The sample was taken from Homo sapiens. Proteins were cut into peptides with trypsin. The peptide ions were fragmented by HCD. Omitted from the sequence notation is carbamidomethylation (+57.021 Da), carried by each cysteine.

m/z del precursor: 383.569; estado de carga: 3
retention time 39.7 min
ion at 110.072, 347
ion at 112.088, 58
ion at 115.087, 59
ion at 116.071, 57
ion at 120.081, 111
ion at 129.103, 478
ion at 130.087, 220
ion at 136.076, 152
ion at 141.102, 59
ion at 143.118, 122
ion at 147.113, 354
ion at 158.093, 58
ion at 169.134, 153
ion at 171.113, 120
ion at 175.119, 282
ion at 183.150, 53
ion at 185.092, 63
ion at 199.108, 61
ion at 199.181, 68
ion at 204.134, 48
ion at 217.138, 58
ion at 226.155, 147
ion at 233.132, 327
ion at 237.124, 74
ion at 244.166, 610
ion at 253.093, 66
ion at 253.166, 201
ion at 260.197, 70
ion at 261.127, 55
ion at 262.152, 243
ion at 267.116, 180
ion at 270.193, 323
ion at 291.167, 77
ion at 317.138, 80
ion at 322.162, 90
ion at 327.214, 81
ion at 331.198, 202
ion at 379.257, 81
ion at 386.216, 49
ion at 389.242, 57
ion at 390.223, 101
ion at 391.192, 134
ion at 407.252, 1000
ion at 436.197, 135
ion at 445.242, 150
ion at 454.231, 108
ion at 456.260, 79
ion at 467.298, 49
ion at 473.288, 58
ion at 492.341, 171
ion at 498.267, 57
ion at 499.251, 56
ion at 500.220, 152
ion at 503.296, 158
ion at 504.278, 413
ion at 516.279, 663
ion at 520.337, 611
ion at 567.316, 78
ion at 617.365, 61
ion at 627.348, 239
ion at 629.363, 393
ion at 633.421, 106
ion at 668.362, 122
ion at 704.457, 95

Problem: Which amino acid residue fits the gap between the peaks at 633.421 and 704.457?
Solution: The gap amounts to 71.036; the matching residue is alanine (A) at residue mass 71.037.

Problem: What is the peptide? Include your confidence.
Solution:
1. LRHLLANSPK (99%)

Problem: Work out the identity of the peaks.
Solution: 110.072 -> Imm-H; 112.088 -> Imm-R-NH3; 129.103 -> y1-H2O; 130.087 -> y1-NH3; 147.113 -> y1; 185.092 -> internal-SP; 226.155 -> y2-H2O; 244.166 -> y2; 253.166 -> b2-NH3; 270.193 -> b2; 331.198 -> y3; 379.257 -> a3; 389.242 -> b3-H2O; 390.223 -> b3-NH3; 407.252 -> b3; 445.242 -> y4; 492.341 -> a4; 498.267 -> y5-H2O; 499.251 -> y5-NH3; 516.279 -> y5; 520.337 -> b4; 629.363 -> y6; 633.421 -> b5; 704.457 -> b6

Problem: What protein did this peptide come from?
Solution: Ribonuclease 3 (DROSHA, Q9NRR4), residues 800 to 809.